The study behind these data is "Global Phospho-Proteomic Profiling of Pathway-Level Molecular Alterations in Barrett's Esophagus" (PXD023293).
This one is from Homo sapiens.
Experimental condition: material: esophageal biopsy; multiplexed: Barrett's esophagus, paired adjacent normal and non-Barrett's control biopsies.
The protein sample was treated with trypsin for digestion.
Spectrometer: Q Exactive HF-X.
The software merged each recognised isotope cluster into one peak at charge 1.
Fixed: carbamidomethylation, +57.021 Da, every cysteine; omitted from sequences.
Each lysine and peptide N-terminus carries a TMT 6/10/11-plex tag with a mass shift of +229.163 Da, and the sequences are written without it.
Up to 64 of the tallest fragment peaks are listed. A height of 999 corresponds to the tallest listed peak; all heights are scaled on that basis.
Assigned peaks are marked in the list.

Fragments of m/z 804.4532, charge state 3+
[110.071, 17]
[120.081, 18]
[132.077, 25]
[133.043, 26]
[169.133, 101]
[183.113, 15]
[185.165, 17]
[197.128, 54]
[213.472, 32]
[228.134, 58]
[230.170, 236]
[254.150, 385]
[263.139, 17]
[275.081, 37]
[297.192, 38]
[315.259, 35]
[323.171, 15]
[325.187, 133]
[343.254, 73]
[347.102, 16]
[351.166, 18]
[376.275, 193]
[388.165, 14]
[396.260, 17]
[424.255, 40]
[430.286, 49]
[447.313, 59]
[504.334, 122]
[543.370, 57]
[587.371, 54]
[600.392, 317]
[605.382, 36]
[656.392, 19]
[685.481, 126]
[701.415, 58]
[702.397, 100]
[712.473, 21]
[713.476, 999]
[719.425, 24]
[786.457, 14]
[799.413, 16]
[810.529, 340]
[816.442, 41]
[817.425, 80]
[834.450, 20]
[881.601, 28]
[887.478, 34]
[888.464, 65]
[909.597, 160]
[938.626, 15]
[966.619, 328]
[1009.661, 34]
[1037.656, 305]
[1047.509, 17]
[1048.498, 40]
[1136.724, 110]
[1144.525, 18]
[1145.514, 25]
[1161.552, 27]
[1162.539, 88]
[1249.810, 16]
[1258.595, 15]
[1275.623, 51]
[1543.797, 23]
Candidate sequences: no confident match
Precursor neutral mass: 2410.338 Da